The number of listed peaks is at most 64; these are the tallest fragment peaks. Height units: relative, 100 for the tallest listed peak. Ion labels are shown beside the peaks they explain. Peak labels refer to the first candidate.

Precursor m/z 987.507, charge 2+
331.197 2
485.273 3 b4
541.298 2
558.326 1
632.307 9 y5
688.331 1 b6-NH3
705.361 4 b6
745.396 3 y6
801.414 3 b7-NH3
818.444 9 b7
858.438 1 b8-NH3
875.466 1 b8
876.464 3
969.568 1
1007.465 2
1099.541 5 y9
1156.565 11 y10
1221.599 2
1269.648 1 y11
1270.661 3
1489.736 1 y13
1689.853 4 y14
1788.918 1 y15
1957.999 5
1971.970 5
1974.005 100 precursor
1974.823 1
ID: ANVK[Lactyl]GYLGPEQLPDC[Carbamidomethyl]LK
Probability: 90%
Chemical formula: C87H140N22O28S | Intensity explained: 86% | Backbone bonds with an ion: 8 of 16 | Protein match: Malate dehydrogenase, mitochondrial (Mdh2, P08249) | Location: 75-91 | Species: Mus musculus | Neutral mass: 1972.999 Da | Stretches of unproven order: A1-N2, G5-Y6, P9-Q11, P13-K17

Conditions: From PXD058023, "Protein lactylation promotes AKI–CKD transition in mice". The sample was prepared from Mus musculus. Sample details: material: kidney. Protein digestion was performed with trypsin. Mass spectrometer: timsTOF Pro. Note that fragments of known charge are reported as if singly charged.